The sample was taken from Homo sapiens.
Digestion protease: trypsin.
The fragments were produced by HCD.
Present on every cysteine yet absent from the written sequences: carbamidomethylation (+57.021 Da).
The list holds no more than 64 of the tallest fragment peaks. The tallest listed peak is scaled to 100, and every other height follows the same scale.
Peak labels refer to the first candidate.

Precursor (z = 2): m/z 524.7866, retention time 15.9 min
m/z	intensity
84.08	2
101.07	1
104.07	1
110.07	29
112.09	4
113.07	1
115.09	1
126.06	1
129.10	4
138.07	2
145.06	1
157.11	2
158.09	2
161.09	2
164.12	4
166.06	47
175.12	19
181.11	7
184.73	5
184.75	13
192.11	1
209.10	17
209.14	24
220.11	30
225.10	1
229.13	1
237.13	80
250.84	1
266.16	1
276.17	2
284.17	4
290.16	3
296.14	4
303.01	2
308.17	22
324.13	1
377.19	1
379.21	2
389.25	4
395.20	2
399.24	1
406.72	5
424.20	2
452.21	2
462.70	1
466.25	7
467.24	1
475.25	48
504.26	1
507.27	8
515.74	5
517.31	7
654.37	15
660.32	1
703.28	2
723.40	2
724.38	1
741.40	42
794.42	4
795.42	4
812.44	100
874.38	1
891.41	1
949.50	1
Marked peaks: 812.44 is y_7, 237.13 is b_2, 475.25 is y_8^2, 741.40 is y_6, 110.07 is imm(H), 209.14 is a_2, 308.17 is b_3, 175.12 is y_1, 209.10 is int(HA), 654.37 is y_5, 517.31 is y_4, 466.25 is y_8-18^2, 181.11 is int(HA-28), 406.72 is y_7^2, 296.14 is int(HAS), 112.09 is imm(R-17), 795.42 is y_7-17, 794.42 is y_7-18, 389.25 is y_3, 290.16 is b_3-18, 395.20 is b_4, 276.17 is y_2, 158.09 is y_1-17, 379.21 is int(HQL), 157.11 is y_1-18, 723.40 is y_6-18, 424.20 is int(ASHQ), 724.38 is y_6-17, 949.50 is y_8, 225.10 is int(SH), 660.32 is b_6, 101.07 is imm(Q), 377.19 is b_4-18
Putative peptide: VHASHQLTR
Confidence: secure, 99%
Precursor mass error: +1.2 ppm; Bond coverage: 8 of 8; Protein: Matrix-remodeling-associated protein 5 (MXRA5, Q9NR99); Measured neutral mass: 1047.559 Da; Order not shown by the fragments: none